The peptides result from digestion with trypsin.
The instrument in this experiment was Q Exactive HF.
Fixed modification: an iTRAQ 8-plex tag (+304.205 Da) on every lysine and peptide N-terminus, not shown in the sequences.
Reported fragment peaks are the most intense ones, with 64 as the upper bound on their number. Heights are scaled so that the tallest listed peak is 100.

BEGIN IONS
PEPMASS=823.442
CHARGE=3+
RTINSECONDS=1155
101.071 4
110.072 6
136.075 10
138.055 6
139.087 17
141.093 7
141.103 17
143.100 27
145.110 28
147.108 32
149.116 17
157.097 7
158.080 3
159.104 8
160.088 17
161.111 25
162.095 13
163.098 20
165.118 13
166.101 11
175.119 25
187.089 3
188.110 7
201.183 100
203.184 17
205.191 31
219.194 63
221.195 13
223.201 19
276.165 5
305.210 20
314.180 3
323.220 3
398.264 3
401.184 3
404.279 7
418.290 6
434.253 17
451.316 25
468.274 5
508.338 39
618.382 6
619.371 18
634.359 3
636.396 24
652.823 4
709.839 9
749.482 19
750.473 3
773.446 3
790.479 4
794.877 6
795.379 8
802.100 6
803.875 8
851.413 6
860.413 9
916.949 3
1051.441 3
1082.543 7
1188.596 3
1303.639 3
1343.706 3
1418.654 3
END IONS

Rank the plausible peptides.
ETVRPGEDDDTSLIQGK [very high, 99%]

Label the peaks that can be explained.
101.071: Imm-Q; 305.210: intact tag; 434.253: b1; 451.316: y1; 508.338: y2; 618.382: y3-H2O; 619.371: y3-NH3; 634.359: b3; 636.396: y3; 709.839: b10++; 749.482: y4; 773.446: b4-NH3; 790.479: b4; 794.877: b12-H2O++; 795.379: b12-NH3++; 803.875: b12++; 851.413: b13-H2O++; 860.413: b13++; 916.949: b14++; 1188.596: b8; 1303.639: b9; 1418.654: b10